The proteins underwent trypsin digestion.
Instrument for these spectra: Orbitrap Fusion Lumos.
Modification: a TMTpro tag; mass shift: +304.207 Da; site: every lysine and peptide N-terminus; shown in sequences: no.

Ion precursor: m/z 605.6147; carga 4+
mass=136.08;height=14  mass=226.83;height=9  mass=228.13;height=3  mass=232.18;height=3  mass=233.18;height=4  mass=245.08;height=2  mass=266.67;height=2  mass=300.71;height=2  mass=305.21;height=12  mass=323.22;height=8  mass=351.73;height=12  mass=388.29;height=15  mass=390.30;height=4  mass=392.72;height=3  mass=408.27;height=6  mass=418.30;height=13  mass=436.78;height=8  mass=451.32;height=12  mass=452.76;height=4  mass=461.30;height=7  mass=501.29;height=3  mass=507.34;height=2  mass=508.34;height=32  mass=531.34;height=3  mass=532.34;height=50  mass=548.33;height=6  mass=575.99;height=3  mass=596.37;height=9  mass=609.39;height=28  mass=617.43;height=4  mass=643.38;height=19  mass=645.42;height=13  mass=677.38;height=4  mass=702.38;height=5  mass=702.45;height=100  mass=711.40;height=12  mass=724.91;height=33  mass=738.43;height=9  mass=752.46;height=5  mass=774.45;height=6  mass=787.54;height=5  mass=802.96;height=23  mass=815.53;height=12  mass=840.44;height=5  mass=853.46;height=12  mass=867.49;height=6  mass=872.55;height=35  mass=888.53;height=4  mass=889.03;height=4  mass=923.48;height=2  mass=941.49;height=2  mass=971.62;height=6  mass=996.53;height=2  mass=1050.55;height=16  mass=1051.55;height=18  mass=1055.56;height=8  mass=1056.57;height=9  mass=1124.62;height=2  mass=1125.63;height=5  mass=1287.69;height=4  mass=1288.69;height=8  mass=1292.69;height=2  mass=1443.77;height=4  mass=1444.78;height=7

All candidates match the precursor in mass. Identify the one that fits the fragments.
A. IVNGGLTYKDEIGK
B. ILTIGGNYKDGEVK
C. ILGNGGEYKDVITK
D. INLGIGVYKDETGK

Selected: D, INLGIGVYKDETGK. Compare the matched b and y ions: 3 for A, 2 for B, 3 for C and 16 for D.

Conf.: near certain
Ions assigned:
- 451.32: y1+
- 508.34: y2+
- 609.39: y3+
- 738.43: y4+
- 853.46: y5+
- 643.38: y6++
- 724.91: y7++
- 774.45: y8++
- 802.96: y9++
- 501.29: y13++++
- 418.30: b1+
- 532.34: b2+
- 645.42: b3+
- 702.45: b4+
- 815.53: b5+
- 872.55: b6+
- 971.62: b7+
- 390.30: a1+
- 617.43: a3+
- 787.54: a5+
- 228.13: internal-NL
- 245.08: internal-DE
- 548.33: internal-KD
- 596.37: internal-YK
- 677.38: internal-KDE
- 711.40: internal-YKD
- 752.46: internal-GVYK
- 840.44: internal-YKDE
- 136.08: immonium Y
- 305.21: intact tag